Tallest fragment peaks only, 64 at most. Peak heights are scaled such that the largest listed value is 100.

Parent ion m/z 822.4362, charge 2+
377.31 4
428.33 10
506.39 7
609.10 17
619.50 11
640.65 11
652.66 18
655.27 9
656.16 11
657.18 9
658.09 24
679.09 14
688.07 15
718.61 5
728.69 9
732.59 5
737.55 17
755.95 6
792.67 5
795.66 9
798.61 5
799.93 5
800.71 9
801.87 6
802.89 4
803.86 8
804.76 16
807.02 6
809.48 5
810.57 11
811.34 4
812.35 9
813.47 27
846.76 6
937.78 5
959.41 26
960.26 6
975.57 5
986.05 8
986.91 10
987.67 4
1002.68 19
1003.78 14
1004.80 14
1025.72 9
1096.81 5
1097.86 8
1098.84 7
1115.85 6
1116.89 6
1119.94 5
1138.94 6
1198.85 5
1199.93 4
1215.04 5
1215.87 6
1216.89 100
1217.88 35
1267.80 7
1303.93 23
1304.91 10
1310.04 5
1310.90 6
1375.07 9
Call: GLVASPDGTQVLETTR (confidence 99%)
Elemental formula: C69H118N20O26 | Theoretical neutral mass: 1642.8526 Da | Precursor error: +3.2 ppm | Intensity explained: 56% | Backbone bonds with an ion: 11 of 15 | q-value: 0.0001 | Neutral mass: 1642.858 Da
Ions assigned:
377.31,y3
428.33,b5
506.39,y4
609.10,y11²⁺
619.50,y5
640.65,b7
652.66,y12²⁺
679.09,y13-H2O²⁺
688.07,y13²⁺
718.61,y6
728.69,y14-H2O²⁺
737.55,y14²⁺
798.61,b9
813.47,prec-H2O²⁺
846.76,y7
1004.80,y9
1025.72,b11
1119.94,y10
1138.94,b12
1198.85,y11-H2O
1216.89,y11
1217.88,y11 13C
1267.80,b13
1303.93,y12
1304.91,y12 13C
1375.07,y13

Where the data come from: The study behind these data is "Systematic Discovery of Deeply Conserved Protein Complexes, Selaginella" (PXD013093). This one is from Selaginella moellendorffii. Recorded for this sample: run type: fraction series; material: green tissue; extract: native protein extract, size exclusion chromatography; fraction: SEC fraction 26. The protein sample was treated with trypsin for digestion. Note that the instrument was Orbitrap Fusion Lumos. Fragments were measured at unit resolution, so match them within 0.5 m/z.